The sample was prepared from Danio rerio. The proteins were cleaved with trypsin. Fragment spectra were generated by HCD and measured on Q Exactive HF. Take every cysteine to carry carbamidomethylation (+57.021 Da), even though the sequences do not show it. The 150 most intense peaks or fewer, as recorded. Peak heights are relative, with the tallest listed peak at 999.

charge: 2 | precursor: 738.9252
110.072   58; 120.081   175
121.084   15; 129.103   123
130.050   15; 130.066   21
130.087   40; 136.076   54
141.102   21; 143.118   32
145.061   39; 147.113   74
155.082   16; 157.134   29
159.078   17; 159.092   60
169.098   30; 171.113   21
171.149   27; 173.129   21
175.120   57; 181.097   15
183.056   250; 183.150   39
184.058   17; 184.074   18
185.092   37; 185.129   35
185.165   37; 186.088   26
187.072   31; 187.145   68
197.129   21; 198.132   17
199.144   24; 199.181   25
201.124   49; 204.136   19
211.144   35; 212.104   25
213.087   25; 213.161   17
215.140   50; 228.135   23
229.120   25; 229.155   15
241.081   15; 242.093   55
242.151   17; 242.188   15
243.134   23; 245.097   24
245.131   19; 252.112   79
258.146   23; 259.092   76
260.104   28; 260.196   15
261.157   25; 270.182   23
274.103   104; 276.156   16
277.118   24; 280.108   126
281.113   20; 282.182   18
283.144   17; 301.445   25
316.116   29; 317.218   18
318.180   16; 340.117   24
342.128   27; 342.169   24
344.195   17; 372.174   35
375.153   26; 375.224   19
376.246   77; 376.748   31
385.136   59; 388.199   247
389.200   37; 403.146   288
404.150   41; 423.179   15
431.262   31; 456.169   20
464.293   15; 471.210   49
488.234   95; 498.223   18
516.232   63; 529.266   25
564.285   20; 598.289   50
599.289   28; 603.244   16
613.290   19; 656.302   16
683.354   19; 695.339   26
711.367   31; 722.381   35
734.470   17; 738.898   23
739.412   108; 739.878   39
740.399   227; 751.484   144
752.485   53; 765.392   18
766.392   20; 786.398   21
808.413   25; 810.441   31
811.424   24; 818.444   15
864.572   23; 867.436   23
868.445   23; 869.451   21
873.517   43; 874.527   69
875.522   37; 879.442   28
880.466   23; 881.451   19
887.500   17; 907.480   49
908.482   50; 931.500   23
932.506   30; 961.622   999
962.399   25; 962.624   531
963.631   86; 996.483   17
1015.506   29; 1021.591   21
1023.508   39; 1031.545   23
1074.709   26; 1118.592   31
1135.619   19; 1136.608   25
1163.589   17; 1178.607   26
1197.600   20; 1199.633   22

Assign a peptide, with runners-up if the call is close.
SGEEIPLPPIVLGR 0.99

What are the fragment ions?
145.06: b2
175.12: y1
270.18: internal VLG
274.10: b3
316.12: internal GEE
372.17: internal EEI
375.15: a4
376.25: y7²⁺
376.75: y7²⁺ isotope
385.14: b4-H2O
403.15: b4
404.15: b4 isotope
488.23: a5
498.22: b5-H2O
516.23: b5
613.29: b6
751.48: y7
752.49: y7 isotope
864.57: y8
961.62: y9
962.62: y9 isotope
963.63: y9 2nd isotope
1074.71: y10

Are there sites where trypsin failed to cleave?
None.

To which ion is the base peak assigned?
Identity of m/z 961.622: y9 - the last 9 residues (PLPPIVLGR), charge 1+.